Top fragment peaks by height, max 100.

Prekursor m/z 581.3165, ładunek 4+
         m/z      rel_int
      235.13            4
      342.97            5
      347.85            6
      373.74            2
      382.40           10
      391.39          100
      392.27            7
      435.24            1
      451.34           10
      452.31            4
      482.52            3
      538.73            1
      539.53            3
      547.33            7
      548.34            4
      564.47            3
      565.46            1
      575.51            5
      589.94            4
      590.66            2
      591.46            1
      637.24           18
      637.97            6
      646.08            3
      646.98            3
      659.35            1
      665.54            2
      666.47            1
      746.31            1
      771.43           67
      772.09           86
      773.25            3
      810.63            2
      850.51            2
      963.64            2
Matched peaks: 391.39 y5++ | 771.43 b11++ | 382.40 y5-H2O++ | 547.33 y3+ | 575.51 y8++ | 810.63 y12++
Proposed sequence: [+304.2071]-GDIIEVLERPDPHWWR (0.99)
Molecular formula: C101[13C]7H161N27[15N]2O28; Theoretical neutral mass: 2321.2241 Da; Error: +5.5 ppm; Bond coverage: 4 of 15; From protein: GRB2-related adapter protein (GRAP, Q13588); Position in protein: 182-197

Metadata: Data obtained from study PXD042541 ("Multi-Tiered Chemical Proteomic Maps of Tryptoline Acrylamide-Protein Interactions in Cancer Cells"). The biological source of the sample is Homo sapiens. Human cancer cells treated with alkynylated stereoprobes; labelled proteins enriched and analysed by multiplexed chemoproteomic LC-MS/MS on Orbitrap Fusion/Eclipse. The sample: strain: Ramos; material: cells. The digesting enzyme was trypsin. Peptide fragmentation: CID. Expect fragment mass errors of up to 0.5 m/z.